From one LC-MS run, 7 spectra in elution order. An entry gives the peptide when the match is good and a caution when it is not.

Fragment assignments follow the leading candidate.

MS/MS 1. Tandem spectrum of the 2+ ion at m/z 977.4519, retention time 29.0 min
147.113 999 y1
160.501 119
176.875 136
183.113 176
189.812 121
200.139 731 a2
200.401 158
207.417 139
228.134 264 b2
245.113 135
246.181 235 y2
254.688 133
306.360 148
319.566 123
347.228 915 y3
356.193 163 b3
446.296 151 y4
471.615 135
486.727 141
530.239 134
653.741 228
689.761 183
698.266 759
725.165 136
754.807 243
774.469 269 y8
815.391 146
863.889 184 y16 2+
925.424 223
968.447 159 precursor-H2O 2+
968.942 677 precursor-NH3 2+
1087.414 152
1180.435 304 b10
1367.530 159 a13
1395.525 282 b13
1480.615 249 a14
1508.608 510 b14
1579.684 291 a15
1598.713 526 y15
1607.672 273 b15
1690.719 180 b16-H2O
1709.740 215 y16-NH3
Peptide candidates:
1. NLQGENEEEDSGAIVTVK plus a sodium ion in place of a proton (+21.982 Da), site not determined | 0.40
2. another sequence or form | 0.60
Measured neutral mass: 1952.889 Da

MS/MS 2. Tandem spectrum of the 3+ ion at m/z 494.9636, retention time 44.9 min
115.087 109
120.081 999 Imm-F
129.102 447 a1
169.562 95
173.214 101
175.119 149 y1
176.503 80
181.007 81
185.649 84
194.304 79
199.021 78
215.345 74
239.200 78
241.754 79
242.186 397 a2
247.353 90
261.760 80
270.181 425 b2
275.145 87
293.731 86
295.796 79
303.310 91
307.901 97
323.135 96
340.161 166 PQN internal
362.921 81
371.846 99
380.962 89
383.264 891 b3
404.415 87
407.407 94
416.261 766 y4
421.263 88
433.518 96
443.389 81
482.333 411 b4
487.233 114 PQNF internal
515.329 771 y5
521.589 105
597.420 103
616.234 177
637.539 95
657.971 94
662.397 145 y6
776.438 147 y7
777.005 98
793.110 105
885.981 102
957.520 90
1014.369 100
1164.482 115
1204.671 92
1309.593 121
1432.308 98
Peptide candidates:
1. (cam)-VLIVPQNFVVAAR | 0.70
2. another sequence or form | 0.30
Measured neutral mass: 1481.869 Da

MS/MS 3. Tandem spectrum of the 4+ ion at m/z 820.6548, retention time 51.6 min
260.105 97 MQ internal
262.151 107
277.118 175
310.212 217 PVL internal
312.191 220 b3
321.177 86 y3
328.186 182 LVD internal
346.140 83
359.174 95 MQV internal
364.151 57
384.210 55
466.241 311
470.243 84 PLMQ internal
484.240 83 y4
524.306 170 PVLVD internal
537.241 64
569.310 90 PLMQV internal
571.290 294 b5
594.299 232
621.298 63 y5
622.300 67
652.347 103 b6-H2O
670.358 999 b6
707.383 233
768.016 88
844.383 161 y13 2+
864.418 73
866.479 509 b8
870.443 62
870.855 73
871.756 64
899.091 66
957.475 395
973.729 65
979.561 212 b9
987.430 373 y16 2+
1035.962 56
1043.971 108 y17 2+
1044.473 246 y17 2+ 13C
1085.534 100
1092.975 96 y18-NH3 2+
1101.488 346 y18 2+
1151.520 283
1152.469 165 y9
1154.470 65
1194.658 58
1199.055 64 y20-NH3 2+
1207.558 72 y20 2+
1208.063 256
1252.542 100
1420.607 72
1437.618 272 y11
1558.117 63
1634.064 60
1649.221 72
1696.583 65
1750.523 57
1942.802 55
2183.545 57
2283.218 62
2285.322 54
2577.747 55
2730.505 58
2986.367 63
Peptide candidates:
1. TPLMQVPVLVDLN(deam)GNHLWVNC(cam)EQHYSSK | 0.80
2. TPLMQVPVLVDLNGN(deam)HLWVNC(cam)EQHYSSK | 0.15
Organism: Glycine max | Measured neutral mass: 3278.590 Da

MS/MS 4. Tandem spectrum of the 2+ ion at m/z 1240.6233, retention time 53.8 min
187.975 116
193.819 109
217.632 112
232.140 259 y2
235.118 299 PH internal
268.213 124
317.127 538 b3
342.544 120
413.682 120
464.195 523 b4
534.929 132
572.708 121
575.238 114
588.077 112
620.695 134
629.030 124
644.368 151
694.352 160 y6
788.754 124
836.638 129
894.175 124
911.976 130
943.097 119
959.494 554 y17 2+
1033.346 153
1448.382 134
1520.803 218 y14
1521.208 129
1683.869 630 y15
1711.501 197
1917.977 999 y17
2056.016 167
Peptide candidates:
1. NAMFVPHYTLNANSIIYALN(deam)GR | 0.85
2. another sequence or form | 0.15
Precursor error: +0.1 ppm | Organism: Glycine max | Measured neutral mass: 2479.232 Da

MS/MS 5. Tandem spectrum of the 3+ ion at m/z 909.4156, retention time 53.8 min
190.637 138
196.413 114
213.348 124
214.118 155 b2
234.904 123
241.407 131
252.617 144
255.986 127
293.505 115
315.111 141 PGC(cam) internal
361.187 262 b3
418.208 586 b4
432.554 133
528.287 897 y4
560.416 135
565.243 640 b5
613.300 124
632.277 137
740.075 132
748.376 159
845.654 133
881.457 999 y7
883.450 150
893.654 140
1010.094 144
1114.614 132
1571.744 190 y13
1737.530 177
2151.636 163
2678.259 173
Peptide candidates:
1. (carb)-GIFGM(ox)IYPGC(cam)PSTFEEPQQPQQR | 0.40
2. another sequence or form | 0.60
Measured neutral mass: 2725.225 Da

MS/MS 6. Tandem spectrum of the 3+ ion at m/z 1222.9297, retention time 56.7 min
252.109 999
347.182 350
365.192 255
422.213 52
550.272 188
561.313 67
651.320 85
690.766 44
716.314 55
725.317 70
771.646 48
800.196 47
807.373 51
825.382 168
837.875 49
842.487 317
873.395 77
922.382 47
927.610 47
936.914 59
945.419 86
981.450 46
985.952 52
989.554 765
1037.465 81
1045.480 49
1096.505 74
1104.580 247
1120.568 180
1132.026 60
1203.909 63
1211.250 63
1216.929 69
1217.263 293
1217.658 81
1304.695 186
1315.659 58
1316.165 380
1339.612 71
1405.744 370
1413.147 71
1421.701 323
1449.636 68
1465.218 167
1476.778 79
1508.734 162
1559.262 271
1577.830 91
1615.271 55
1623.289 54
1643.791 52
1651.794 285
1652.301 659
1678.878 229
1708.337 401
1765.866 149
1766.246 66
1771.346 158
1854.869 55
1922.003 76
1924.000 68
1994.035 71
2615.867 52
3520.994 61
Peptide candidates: none found
Measured neutral mass: 3665.767 Da

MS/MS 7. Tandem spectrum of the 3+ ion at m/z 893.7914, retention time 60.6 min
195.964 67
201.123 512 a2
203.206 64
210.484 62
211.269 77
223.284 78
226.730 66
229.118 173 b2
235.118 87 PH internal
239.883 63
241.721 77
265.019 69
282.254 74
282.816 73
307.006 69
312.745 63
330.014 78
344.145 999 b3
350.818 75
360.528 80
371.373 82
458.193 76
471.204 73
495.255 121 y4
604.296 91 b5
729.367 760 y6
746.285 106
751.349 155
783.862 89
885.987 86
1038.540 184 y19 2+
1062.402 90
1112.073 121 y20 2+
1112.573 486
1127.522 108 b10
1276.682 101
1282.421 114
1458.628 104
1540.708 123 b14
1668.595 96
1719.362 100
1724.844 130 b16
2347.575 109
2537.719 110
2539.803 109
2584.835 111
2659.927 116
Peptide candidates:
1. DLDIFLSSVDINEGALLLPHFNSK with a sodium ion in place of a proton (+21.982 Da); the site is not settled | 0.40
2. another sequence or form | 0.60
Measured neutral mass: 2678.352 Da

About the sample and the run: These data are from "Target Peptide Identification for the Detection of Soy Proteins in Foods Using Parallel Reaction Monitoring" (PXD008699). Species: Glycine max. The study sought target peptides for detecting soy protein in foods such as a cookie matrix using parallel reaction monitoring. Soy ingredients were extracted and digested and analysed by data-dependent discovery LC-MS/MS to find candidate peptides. Sample details: material: seed (soy ingredient); extract: Tris-HCl urea DTT PVPP buffer, tryptic digest. The proteins underwent trypsin digestion. Instrument: Q Exactive; fragmentation: HCD.